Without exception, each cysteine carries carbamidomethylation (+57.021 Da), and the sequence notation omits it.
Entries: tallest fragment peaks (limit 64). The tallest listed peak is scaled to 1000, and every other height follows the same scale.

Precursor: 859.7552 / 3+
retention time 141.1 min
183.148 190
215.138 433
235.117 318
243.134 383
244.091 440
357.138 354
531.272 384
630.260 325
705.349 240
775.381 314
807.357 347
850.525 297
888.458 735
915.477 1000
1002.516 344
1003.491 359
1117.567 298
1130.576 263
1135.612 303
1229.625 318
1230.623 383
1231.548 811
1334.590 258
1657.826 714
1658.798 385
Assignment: IEDSQPHIPLIDDTDLEEDAALK
Probability: 90%
PTMs: none | Formula: C111H177N27O43 | Intensity explained: 37% | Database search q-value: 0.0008 | Precursor neutral mass: 2576.244 Da
Marked peaks:
a2 215.138
b2 243.134
y7 775.381
b7 807.357
y8 888.458
y9 1003.491
b10 1130.576
y12 1334.590
y15 1657.826

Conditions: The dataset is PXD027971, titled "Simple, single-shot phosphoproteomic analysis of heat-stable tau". Organisms in this study: Macaca mulatta and Rattus norvegicus. Sample conditions: material: dorsolateral prefrontal cortex; time: 19.5 years of age; age group: aged, low tau phosphorylation; extract: heat-stable fraction, total lysate (unenriched). Protein digestion was performed with trypsin. MS instrument: Q Exactive.